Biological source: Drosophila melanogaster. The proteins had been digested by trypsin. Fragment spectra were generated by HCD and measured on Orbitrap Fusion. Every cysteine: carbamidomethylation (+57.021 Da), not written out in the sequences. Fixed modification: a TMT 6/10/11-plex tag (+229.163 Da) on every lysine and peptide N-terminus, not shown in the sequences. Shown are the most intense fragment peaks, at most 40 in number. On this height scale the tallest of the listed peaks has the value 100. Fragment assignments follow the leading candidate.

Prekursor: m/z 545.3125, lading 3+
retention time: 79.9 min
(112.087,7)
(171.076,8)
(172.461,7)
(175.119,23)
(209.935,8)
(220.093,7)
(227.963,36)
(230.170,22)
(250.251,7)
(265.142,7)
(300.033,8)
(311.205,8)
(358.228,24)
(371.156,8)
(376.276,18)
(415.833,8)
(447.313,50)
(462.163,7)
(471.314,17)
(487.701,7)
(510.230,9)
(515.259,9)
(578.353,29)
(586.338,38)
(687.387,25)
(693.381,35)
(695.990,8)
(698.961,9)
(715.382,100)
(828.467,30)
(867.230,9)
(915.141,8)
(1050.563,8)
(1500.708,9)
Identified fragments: 376.276 [y1] | 447.313 [y2] | 578.353 [y3] | 693.381 [y4] | 358.228 [b1] | 471.314 [b2] | 586.338 [b3] | 715.382 [b4] | 828.467 [b5] | 687.387 [a4] | 230.170 [tag ion]
Assignment: QIDEIIDMAK [99%]
Chemical formula: C66[13C]8H126N14[15N]2O22S | Calculated monoisotopic mass: 1632.9162 Da | Mass error: -0.3 ppm | Matched intensity: 63% | Backbone bonds with an ion: 9 of 9 | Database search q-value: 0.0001